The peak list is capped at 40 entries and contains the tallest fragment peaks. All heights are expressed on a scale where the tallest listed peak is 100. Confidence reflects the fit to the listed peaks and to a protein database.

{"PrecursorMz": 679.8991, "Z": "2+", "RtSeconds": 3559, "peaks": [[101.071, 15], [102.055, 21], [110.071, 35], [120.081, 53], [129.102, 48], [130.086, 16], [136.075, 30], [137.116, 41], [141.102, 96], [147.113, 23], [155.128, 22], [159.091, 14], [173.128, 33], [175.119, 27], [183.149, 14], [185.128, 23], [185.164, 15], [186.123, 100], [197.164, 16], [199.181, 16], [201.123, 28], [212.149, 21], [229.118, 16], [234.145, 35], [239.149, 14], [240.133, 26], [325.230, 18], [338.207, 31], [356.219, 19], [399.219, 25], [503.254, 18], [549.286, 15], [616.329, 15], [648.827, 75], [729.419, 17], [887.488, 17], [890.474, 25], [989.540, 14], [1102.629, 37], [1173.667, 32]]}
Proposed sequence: K[Carbamidomethyl]ALVDILSEVSK
Estimated probability: 0.45
Not ruled out: [Carbamidomethyl]-KALVDILSEVSK, probability 0.40
The site of the modification is ambiguous.
Protein match: Myb-binding protein 1A (MYBBP1A, Q9BQG0) | Protein positions: 179-190 | Neutral mass: 1357.784 Da
Fragment assignments for the first candidate: 102.055 [imm E], 129.102 [y1-H2O], 130.086 [y1-NH3], 147.113 [y1], 234.145 [y2], 239.149 [b2-H2O], 240.133 [b2-NH3], 399.219 [internal-ALVD], 549.286 [y5], 890.474 [y8], 989.540 [y9], 1102.629 [y10], 1173.667 [y11]

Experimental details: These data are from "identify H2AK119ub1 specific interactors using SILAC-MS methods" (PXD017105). Organism: Homo sapiens. Recorded for this sample: strain: HEK293T; material: nuclear extract pull-down; extract: mononucleosome pull-down, in-gel digest; bait: H2AK119ub1 mononucleosome and unmodified H2A mononucleosome mixed. Digest: trypsin. Precursors were fragmented using HCD; instrument: Q Exactive.